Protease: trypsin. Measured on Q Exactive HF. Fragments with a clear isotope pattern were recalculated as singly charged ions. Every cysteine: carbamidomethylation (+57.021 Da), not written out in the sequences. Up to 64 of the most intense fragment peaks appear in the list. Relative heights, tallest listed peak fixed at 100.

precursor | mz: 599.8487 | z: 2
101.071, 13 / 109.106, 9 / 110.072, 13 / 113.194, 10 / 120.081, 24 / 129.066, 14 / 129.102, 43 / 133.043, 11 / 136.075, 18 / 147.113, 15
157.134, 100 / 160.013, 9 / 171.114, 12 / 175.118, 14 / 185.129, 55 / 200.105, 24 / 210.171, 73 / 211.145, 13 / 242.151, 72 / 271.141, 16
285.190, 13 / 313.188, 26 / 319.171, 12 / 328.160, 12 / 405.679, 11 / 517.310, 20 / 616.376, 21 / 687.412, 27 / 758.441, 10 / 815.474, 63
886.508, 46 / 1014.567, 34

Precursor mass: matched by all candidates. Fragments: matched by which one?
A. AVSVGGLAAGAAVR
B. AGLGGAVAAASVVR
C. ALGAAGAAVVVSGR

Answer: C
b and y ions with a match: 2 for A, 3 for B and 12 for C.

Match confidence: almost certain, 99%
Peak identities: 101.07 [int(GA-CO)], 129.07 [int(GA)], 157.13 [a2], 171.11 [int(LG)], 175.12 [y1], 185.13 [b2], 200.11 [int(GAA)], 242.15 [b3], 271.14 [int(AAGA)], 285.19 [a4], 313.19 [b4], 319.17 [y3], 517.31 [y5], 616.38 [y6], 687.41 [y7], 758.44 [y8], 815.47 [y9], 886.51 [y10], 1014.57 [y12]